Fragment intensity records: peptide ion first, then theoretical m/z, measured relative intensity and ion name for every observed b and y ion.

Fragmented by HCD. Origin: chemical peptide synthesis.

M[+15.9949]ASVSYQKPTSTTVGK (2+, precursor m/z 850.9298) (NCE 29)
147.113 11 y(1)
204.134 52 y(2)
219.080 66 b(2)
303.203 20 y(3)
306.112 19 b(3)
404.250 9 y(4)
405.180 9 b(4)
492.212 7 b(5)
592.330 8 y(6)
648.843 10 y(12)^2+
698.378 13 y(13)^2+
741.894 36 y(14)^2+
783.334 7 b(7)
790.430 100 y(8)
911.429 6 b(8)
918.525 41 y(9)
1046.584 14 y(10)
1209.647 26 y(11)
1296.679 54 y(12)
1395.748 8 y(13)
1482.780 10 y(14)
1497.725 9 b(14)

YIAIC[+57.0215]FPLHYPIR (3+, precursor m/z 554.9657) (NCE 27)
175.119 1 y(1)
277.155 13 b(2)
348.192 5 b(3)
385.256 5 y(3)
448.261 6 y(7)^2+
521.795 6 y(8)^2+
548.319 5 y(4)
601.811 21 y(9)^2+
658.353 14 y(10)^2+
685.378 4 y(5)
693.871 100 y(11)^2+
750.413 8 y(12)^2+
798.462 1 y(6)
895.515 19 y(7)
1042.583 6 y(8)
1202.614 5 y(9)

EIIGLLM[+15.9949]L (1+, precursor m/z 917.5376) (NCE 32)
243.134 33 b(2)
279.137 88 y(2)
356.218 16 b(3)
392.221 49 y(3)
413.239 100 b(4)
526.324 48 b(5)
562.327 7 y(5)
639.408 14 b(6)
675.411 14 y(6)
786.443 5 b(7)

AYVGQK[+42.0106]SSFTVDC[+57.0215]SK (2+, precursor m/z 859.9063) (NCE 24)
147.113 4 y(1)
234.145 7 y(2)
235.108 52 b(2)
334.176 22 b(3)
391.198 6 b(4)
394.175 15 y(3)
509.202 47 y(4)
519.256 11 b(5)
600.782 10 y(10)^2+
608.271 14 y(5)
664.811 13 y(11)^2+
689.362 29 b(6)
693.322 43 y(12)^2+
709.319 26 y(6)
742.856 100 y(13)^2+
776.394 10 b(7)
824.388 7 y(14)^2+
856.387 24 y(7)
863.426 3 b(8)
943.419 37 y(8)
1010.494 5 b(9)
1030.451 91 y(9)
1111.542 4 b(10)
1200.557 50 y(10)
1210.610 5 b(11)
1325.637 3 b(12)
1328.615 8 y(11)
1385.637 62 y(12)
1484.705 9 y(13)
1485.668 4 b(13)

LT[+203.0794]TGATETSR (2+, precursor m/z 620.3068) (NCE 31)
175.119 4 y(1)
363.199 14 y(3)
411.701 7 y(8)^2+
492.241 17 y(4)
519.266 15 b(3)
593.289 16 y(5)
664.326 11 y(6)
721.348 26 y(7)
822.395 100 y(8)
1126.522 12 y(9)

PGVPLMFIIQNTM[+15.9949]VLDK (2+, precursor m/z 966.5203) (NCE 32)
147.113 22 y(1)
155.081 100 b(2)
254.150 90 b(3)
262.140 27 y(2)
351.203 22 b(4)
375.224 35 y(3)
464.287 31 b(5)
474.292 18 y(4)
595.327 37 b(6)
722.375 13 y(6)
742.396 31 b(7)
836.418 34 y(7)
839.949 65 y(14)^2+
855.480 24 b(8)
889.483 6 y(15)^2+
964.477 46 y(8)
968.564 5 b(9)
1077.561 84 y(9)
1190.645 50 y(10)
1337.713 57 y(11)
1468.754 26 y(12)
1581.838 5 y(13)
1678.891 14 y(14)

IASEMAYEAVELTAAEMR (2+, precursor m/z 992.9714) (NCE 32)
175.119 13 y(1)
185.128 19 b(2)
272.160 10 b(3)
306.159 30 y(2)
401.203 12 b(4)
435.202 13 y(3)
506.239 15 y(4)
532.244 7 b(5)
577.276 24 y(5)
603.281 9 b(6)
678.324 38 y(6)
766.344 3 b(7)
791.408 40 y(7)
895.387 3 b(8)
920.451 74 y(8)
966.424 4 b(9)
1019.519 68 y(9)
1065.492 2 b(10)
1090.556 96 y(10)
1219.599 95 y(11)
1382.662 100 y(12)
1453.699 68 y(13)
1584.740 25 y(14)
1713.782 4 y(15)
1800.814 5 y(16)
1871.851 1 y(17)

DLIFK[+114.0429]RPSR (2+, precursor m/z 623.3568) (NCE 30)
175.119 18 y(1)
229.118 18 b(2)
342.202 8 b(3)
359.204 14 y(3)
452.759 5 y(6)^2+
509.301 7 y(7)^2+
565.843 100 y(8)^2+
904.511 4 y(6)
1071.595 4 b(8)

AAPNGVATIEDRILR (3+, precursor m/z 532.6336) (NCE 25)
143.081 15 b(2)
508.298 5 y(8)^2+
543.817 35 y(9)^2+
593.351 5 y(10)^2+
621.862 45 y(11)^2+
678.883 50 y(12)^2+
727.410 100 y(13)^2+

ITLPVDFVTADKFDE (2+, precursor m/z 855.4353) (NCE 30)
148.060 8 y(1)
215.139 69 b(2)
263.087 12 y(2)
328.223 3 b(3)
410.156 10 y(3)
538.251 25 y(4)
639.371 3 b(6)
653.278 26 y(5)
691.827 82 y(12)^2+
724.315 28 y(6)
748.369 35 y(13)^2+
825.362 81 y(7)
924.431 46 y(8)
1071.499 24 y(9)
1186.526 51 y(10)
1285.595 14 y(11)
1382.647 100 y(12)
1495.731 10 y(13)